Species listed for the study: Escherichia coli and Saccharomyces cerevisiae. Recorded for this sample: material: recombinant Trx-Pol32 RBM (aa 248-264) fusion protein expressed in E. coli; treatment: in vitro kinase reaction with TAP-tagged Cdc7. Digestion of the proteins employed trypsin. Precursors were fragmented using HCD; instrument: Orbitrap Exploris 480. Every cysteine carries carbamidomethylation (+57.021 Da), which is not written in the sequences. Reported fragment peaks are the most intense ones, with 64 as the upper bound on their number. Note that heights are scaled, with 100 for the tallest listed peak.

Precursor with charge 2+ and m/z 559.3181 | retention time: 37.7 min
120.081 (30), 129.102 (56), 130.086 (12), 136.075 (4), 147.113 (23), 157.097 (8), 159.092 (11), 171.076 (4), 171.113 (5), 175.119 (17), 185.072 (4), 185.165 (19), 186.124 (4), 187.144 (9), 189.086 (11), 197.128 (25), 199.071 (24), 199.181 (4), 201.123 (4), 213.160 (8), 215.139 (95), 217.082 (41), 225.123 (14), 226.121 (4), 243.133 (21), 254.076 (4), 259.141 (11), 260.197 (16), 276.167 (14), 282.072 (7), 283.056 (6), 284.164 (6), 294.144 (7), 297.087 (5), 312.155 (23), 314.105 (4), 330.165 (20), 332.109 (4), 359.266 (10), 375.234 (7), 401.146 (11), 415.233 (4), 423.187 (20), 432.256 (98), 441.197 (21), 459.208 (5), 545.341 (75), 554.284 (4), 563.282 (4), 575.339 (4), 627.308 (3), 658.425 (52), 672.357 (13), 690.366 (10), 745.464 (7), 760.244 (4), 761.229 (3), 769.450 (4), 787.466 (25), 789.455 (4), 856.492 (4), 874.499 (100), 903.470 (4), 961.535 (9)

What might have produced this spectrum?
GVSETWVVLK - very likely, 90%

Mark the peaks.
a(2) (129.102), y(1)-17 (130.086), y(1) (147.113), b(2) (157.097), immonium W (159.092), b(3)-18 (226.121), y(2) (260.197), y(3) (359.266), y(6) (745.464), y(7)-18 (856.492), y(7) (874.499), y(8) (961.535)
Likely co-fragmented peptide: ELSELIGVTR (2+), giving y(1) (175.119), b(2) (243.133), y(2) (276.167), b(3) (330.165), y(3) (375.234), y(4) (432.256), b(4) (459.208), y(5) (545.341), y(6) (658.425), y(7) (787.466)